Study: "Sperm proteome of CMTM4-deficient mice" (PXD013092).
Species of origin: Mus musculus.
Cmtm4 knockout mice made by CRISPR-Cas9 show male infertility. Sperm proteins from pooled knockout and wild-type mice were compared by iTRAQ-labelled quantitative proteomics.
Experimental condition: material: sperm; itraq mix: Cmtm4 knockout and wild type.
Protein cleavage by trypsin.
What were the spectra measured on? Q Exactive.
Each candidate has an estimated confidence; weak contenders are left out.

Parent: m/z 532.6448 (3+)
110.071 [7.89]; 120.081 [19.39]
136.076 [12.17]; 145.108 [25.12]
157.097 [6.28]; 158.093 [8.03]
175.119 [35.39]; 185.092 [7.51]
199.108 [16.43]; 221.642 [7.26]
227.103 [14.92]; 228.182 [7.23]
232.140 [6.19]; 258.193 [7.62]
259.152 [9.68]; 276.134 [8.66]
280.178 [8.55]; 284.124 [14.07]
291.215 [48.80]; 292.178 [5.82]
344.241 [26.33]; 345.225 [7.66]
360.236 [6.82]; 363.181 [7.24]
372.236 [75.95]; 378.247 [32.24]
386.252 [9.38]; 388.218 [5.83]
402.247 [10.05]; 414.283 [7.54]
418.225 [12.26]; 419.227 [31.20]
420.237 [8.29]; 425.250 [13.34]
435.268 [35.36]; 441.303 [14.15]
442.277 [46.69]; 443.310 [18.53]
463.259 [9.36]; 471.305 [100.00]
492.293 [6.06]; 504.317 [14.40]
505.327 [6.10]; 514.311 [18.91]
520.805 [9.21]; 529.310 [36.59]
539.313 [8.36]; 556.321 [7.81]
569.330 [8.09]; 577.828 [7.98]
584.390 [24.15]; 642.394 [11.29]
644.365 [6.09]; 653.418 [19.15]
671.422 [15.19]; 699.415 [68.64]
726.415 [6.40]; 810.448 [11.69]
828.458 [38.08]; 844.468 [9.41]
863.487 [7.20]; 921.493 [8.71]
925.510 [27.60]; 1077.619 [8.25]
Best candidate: (itraq4)-GGLVISPEGLSPAVR
Assignment confidence: secure, 99%
Modifications: an iTRAQ 4-plex tag on the N-terminus; Elemental formula: C68[13C]3H122N19[15N]O21; Precursor error: -2.4 ppm; Explained intensity: 59%; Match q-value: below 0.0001; Stretches of unproven order: G1-G2, A13-V14
Assignments: 145.108 [whole tag], 157.097 [int SP-CO], 158.093 [y1-NH3], 175.119 [y1], 185.092 [int SP], 199.108 [int PE-CO], 221.642 [y4++], 227.103 [int PE], 259.152 [b2], 284.124 [int PEG], 344.241 [a3], 345.225 [y3], 372.236 [b3], 425.250 [y4-NH3], 442.277 [y4], 443.310 [a4], 463.259 [y9++], 471.305 [b4], 529.310 [y5], 584.390 [b5], 642.394 [y6], 671.422 [b6], 699.415 [y7], 810.448 [y8-H2O], 828.458 [y8], 925.510 [y9]